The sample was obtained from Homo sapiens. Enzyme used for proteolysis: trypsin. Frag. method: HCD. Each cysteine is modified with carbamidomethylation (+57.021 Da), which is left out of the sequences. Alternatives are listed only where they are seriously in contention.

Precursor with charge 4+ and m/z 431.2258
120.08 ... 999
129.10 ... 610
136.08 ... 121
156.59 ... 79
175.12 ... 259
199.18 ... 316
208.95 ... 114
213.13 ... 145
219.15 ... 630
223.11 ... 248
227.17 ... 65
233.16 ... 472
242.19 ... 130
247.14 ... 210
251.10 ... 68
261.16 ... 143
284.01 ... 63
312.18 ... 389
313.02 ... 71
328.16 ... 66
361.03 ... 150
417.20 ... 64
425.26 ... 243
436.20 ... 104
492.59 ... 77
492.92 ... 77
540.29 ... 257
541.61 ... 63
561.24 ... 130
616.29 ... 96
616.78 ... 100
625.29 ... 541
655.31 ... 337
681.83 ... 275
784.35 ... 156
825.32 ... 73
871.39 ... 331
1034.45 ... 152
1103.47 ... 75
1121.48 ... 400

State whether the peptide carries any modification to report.
No, there is none to report.

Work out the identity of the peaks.
m/z 120.08: Imm-F
m/z 136.08: Imm-Y
m/z 156.59: y2(2+)
m/z 175.12: y1
m/z 199.18: int(II-CO)
m/z 213.13: y3(2+)
m/z 219.15: a2
m/z 223.11: int(SY-CO)
m/z 227.17: int(II)
m/z 233.16: int(FI-CO)
m/z 242.19: int(IK)
m/z 247.14: b2
m/z 251.10: int(SY)
m/z 261.16: int(FI)
m/z 312.18: y2
m/z 328.16: y5(2+)
m/z 417.20: y10(3+)
m/z 425.26: y3
m/z 436.20: y7(2+)
m/z 492.59: y12(3+)
m/z 492.92: y12(3+) M+1
m/z 540.29: y4
m/z 541.61: y13(3+)
m/z 561.24: y9(2+)
m/z 616.29: y10-H2O(2+)
m/z 616.78: y10-NH3(2+)
m/z 625.29: y10(2+)
m/z 655.31: y5
m/z 681.83: y11(2+)
m/z 784.35: y6
m/z 871.39: y7
m/z 1034.45: y8
m/z 1103.47: y9-H2O
m/z 1121.48: y9

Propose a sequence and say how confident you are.
* VFIIKSYSEDDIHR | firm, 99%

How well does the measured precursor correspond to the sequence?
We calculate m/z 431.2269, so the error is -2.5 ppm.